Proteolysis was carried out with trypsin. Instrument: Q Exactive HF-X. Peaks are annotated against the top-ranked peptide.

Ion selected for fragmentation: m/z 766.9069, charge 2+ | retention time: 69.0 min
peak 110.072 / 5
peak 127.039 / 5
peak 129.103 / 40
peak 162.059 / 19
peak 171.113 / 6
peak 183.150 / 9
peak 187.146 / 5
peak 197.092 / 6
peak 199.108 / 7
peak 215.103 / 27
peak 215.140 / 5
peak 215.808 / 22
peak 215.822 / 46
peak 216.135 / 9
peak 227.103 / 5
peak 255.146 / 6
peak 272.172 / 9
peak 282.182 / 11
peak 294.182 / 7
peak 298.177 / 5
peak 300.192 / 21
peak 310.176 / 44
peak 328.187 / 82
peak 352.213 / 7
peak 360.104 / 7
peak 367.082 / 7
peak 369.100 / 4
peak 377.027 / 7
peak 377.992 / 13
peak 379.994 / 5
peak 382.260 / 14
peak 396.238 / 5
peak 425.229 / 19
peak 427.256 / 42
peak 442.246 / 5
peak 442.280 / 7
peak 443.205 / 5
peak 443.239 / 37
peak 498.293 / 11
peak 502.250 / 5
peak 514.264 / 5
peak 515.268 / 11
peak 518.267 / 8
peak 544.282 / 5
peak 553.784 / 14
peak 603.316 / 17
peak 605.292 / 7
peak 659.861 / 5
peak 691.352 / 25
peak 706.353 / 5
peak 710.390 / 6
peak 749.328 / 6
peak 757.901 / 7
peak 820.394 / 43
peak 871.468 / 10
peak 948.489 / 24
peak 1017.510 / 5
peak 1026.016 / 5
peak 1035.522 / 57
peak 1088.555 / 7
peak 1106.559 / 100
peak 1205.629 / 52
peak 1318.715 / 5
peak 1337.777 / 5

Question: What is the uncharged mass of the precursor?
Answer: Taking the proton mass 1.00728 off the m/z and then multiplying by 2 gives 1531.799 Da.

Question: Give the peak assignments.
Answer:
y2 +PR: 272.172
y4 +GN: 443.239
y5 +T: 544.282
y6 +F: 691.352
y7 +E: 820.394
y8 +K: 948.489
y9 +S: 1035.522
y9++: 518.267
y10 +A: 1106.559
y10++: 553.784
y11 +V: 1205.629
y11++: 603.316
y12 +I: 1318.715
y12++: 659.861
y13++ +T: 710.390
b2 +(ac)-AT: 215.103
b3 +I: 328.187
b4 +V: 427.256
b5 +A: 498.293
y2-NH3: 255.146
y4-H2O: 425.229
y9-H2O: 1017.510
y10-H2O: 1088.555
b2-H2O: 197.092
b3-H2O: 310.176
a3: 300.192
p-H2O++: 757.901
internal-VA: 171.113
internal-TI-CO: 187.146
internal-TI: 215.140
internal-SK: 216.135

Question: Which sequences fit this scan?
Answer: (ac)-ATIVASKEFTGNPR (confidence 99%)

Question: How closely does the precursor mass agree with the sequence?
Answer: Computed m/z 766.9070, giving -0.1 ppm error.

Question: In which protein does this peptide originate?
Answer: Arginine--tRNA ligase, cytoplasmic (At1g66530, Q9C713), residues 2 to 15.